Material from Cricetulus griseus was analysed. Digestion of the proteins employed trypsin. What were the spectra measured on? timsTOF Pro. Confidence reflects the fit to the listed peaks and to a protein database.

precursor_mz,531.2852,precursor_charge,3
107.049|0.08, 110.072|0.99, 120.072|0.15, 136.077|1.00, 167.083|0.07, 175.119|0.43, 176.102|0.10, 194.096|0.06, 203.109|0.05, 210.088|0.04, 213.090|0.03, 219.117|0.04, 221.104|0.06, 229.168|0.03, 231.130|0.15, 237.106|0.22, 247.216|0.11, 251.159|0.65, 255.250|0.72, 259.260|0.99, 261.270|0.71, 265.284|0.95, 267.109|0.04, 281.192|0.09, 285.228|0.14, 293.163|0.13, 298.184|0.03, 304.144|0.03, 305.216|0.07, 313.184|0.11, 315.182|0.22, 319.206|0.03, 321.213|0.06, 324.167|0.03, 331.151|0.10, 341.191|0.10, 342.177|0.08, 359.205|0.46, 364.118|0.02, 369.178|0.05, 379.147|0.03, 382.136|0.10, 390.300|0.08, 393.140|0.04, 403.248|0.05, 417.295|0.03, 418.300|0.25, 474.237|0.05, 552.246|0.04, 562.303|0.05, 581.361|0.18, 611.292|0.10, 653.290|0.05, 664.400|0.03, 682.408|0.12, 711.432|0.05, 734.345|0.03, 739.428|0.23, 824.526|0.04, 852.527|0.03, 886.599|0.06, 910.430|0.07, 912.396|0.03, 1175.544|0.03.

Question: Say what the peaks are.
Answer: 136.077 [imm Y], 110.072 [imm H], 359.205 [y3], 175.119 [y1], 418.300 [b1], 739.428 [b4], 581.361 [b2], 682.408 [b3], 611.292 [y5], 341.191 [y3-H2O], 382.136 [internal EHD], 390.300 [a1], 342.177 [y3-NH3], 910.430 [y8], 305.216 [tag ion], 474.237 [y4], 824.526 [a5], 852.527 [b5], 664.400 [b3-H2O]

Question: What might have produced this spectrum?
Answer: {"(tmtpro)-LYTGLEHDPSR": "99%"}

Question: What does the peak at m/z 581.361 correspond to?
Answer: The ion at m/z 581.361 is b2, corresponding to the first 2 residues (LY), charge 1+.

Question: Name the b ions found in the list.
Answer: b1, b2, b3, b4 and b5.

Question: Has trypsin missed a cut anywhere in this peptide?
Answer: None present.